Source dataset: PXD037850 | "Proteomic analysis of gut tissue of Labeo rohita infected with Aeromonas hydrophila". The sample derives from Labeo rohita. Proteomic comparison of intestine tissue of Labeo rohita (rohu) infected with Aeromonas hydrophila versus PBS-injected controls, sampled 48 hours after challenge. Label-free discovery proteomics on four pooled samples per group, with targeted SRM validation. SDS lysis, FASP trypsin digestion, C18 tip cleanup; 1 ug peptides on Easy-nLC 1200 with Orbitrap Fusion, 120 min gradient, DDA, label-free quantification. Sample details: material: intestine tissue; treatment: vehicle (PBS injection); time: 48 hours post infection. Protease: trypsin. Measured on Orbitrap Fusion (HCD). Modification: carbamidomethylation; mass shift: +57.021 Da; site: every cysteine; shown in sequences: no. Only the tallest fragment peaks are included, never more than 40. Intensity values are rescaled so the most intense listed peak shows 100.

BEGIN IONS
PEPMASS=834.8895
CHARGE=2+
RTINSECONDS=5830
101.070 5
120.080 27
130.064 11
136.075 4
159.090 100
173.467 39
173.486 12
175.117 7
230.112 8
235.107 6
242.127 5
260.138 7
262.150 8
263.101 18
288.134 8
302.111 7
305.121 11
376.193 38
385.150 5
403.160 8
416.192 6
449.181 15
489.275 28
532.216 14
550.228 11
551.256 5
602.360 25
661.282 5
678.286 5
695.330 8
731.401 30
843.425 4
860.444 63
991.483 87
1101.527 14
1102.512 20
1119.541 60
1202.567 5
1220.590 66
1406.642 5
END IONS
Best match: FDWTQMEELINSR (99%)
Chemical formula: C73H109N19O24S
Precursor error: +1.9 ppm
Bond coverage: 11 of 12
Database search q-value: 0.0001
Neutral mass: 1667.764 Da
Ion assignments:
  159.090 imm(W)
  991.483 y8+
  1220.590 y10+
  860.444 y7+
  1119.541 y9+
  376.193 y3+
  731.401 y6+
  489.275 y4+
  120.080 imm(F)
  602.360 y5+
  1102.512 y9-NH3+
  263.101 b2+
  449.181 b3+
  1101.527 y9-H2O+
  532.216 b4-H2O+
  550.228 b4+
  403.160 int. DWT
  695.330 y11-NH3++
  230.112 int. TQ
  262.150 y2+
  288.134 int. WT
  175.117 y1+
  302.111 int. DW
  260.138 int. WT-CO
  235.107 a2+
  416.192 int. WTQ
  678.286 b5+
  385.150 int. DWT-H2O
  101.070 imm(Q)
  843.425 y7-NH3+